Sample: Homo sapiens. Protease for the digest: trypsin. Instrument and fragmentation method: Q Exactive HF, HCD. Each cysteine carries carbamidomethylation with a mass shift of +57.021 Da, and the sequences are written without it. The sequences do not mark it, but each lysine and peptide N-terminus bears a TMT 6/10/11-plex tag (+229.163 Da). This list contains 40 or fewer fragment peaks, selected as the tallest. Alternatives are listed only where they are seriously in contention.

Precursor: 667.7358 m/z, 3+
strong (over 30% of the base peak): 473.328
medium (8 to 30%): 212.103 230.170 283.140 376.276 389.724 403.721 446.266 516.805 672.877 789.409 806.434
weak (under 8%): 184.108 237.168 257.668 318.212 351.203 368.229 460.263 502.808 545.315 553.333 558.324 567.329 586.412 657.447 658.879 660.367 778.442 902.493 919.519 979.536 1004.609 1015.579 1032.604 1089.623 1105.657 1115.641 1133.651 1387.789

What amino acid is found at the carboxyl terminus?
The residue is lysine (K).

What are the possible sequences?
QRYEILTPNAIPK (99%)

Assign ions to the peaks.
473.328	y2
230.170	cleaved tag
376.276	y1
283.140	int. PNA
403.721	b4++
212.103	int. PN
789.409	b4-NH3
672.877	b9++
806.434	b4
516.805	b6++
567.329	b7++
460.263	b5++
1105.657	a7
902.493	b5-NH3
919.519	b5
558.324	b7-H2O++
1004.609	a6
1133.651	b7
237.168	y2++
1032.604	b6
1115.641	b7-H2O
586.412	y3
660.367	b3-NH3
257.668	b2++
1015.579	b6-NH3
184.108	int. PN-CO
778.442	a4
657.447	y4

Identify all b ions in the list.
b2, b4, b5, b6, b7 and b9.

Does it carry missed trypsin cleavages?
After R2; 1 in total.